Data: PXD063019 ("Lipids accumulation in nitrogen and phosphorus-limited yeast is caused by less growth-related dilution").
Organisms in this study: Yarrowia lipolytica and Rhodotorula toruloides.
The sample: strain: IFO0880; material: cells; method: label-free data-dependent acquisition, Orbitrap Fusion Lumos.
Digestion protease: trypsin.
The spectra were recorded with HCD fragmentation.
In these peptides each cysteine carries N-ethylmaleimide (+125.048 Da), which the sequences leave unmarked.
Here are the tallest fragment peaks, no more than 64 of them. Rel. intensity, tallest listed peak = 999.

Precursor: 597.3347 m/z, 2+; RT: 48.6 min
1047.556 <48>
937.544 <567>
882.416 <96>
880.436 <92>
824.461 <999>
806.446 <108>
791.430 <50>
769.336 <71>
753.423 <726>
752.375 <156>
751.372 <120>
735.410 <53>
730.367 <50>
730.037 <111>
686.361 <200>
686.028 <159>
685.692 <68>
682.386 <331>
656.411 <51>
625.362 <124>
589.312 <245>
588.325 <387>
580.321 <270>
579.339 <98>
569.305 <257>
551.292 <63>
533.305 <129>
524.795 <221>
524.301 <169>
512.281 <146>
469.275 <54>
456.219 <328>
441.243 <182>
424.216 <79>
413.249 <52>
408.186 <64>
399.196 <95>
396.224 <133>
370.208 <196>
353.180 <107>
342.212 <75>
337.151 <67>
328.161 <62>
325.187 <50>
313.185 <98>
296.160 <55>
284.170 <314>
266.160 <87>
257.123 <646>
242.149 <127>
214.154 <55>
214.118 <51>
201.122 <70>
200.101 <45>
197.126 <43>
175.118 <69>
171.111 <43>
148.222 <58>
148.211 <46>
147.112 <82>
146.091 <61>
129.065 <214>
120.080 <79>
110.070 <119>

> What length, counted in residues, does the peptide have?
Residue count: 12.

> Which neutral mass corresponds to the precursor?
Mass (neutral) 1192.655 Da, computed as (m/z − 1.00728) × 2.

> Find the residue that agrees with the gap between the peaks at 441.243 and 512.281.
Between the peaks lies a gap of 71.038, matching alanine (A), for which the residue mass is 71.037.

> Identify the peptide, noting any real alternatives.
GAQLAALIGDHK
How sure: 0.99
Alternatives: none

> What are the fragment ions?
110.070	immonium H
129.065	b2
147.112	y1
171.111	int. IG
200.101	int. AQ
214.154	int. QL-CO
242.149	int. QL
257.123	b3
266.160	y2-H2O
284.170	y2
313.185	int. AQL
342.212	a4
353.180	b4-NH3
370.208	b4
399.196	y3
413.249	a5
424.216	b5-NH3
441.243	b5
456.219	y4
469.275	y9 2+
512.281	b6
524.301	y10-H2O 2+
524.795	y10-NH3 2+
533.305	y10 2+
551.292	y5-H2O
569.305	y5
588.325	prec-H2O 2+
625.362	b7
682.386	y6
735.410	y7-H2O
753.423	y7
806.446	y8-H2O
824.461	y8
937.544	y9
1047.556	b11

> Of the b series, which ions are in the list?
b2, b3, b4, b5, b6, b7 and b11.

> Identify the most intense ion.
The peak at m/z 824.461 belongs to y8, i.e. the last 8 residues (AALIGDHK), charge 1+.

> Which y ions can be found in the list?
y1, y2, y3, y4, y5, y6, y7, y8, y9 and y10.

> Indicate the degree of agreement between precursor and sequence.
By calculation the m/z is 597.3355, which means an error of -1.3 ppm.